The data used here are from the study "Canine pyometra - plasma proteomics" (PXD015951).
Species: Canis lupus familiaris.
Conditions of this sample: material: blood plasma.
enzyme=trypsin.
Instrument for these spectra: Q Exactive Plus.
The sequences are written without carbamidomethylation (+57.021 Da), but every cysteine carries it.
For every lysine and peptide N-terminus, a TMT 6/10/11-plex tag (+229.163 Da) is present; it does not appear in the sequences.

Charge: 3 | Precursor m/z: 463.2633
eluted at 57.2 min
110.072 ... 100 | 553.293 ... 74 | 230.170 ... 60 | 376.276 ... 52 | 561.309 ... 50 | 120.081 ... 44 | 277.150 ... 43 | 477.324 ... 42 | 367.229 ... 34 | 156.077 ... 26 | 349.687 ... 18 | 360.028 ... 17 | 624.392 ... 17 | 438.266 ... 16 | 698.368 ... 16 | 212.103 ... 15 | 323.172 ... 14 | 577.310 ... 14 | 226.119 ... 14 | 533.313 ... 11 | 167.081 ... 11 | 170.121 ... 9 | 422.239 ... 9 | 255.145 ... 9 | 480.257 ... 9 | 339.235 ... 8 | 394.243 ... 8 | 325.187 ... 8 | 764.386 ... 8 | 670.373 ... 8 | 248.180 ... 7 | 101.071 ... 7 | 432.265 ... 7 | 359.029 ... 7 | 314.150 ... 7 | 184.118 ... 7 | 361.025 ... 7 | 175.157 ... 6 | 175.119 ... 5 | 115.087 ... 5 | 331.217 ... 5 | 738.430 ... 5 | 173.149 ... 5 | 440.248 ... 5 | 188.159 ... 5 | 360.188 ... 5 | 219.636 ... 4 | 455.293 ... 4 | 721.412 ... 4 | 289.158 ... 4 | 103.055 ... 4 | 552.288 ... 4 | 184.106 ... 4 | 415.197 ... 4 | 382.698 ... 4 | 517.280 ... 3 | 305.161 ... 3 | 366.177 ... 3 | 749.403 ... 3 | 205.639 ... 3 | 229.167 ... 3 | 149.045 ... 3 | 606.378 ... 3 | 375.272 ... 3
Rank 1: HADPNFTK
Match probability: 0.99
Modifications: only the fixed ones | Molecular formula: C57[13C]8H100N14[15N]2O17 | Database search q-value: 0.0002 | Neutral mass: 1386.768 Da
Peak assignments: 110.072 (imm H), 553.293 (b3), 230.170 (intact tag), 376.276 (y1), 120.081 (imm F), 277.150 (b3(2+)), 477.324 (y2), 367.229 (b1), 624.392 (y3), 438.266 (b2), 212.103 (int(PN)), 339.235 (a1), 764.386 (b5), 184.118 (b1(2+)), 738.430 (y4), 219.636 (b2(2+)), 721.412 (y4-NH3), 184.106 (int(PN-CO)), 382.698 (b5(2+)), 606.378 (y3-H2O)